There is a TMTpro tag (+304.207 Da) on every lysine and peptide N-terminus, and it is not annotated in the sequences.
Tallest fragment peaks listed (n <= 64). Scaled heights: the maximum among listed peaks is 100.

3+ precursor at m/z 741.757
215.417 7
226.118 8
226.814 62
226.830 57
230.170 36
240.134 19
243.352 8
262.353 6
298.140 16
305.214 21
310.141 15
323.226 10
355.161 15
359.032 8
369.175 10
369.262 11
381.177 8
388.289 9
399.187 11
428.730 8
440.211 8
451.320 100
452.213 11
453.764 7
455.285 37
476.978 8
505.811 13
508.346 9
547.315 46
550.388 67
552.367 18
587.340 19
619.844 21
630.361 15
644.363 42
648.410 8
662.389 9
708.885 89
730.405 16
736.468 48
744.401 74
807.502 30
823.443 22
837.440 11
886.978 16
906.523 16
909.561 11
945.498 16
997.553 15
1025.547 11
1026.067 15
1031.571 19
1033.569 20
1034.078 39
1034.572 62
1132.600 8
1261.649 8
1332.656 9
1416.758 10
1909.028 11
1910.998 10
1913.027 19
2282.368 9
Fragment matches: {"y1 +K": 451.320, "y2 +V": 550.388, "y3 +W": 736.468, "y4 +A": 807.502, "b1^2 +K": 369.262, "b3 +GD": 909.561, "b3^2": 455.285, "b4^2 +T": 505.811, "b5^2 +Y": 587.340, "b6^2 +N": 644.363, "b7 +E": 1416.758, "b7^2": 708.885, "b8^2 +A": 744.401, "b9^2 +W": 837.440, "b10^2 +V": 886.978, "y6-NH3": 1033.569, "tag ion": 305.214}
ID: KGDTYNEAWVK
ID confidence: firm, 99%
Calculated monoisotopic mass: 2222.2517 Da | Intensity explained: 44% | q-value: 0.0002

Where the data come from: The protein sample was treated with trypsin for digestion. The experiment used Orbitrap Fusion Lumos as its mass spectrometer.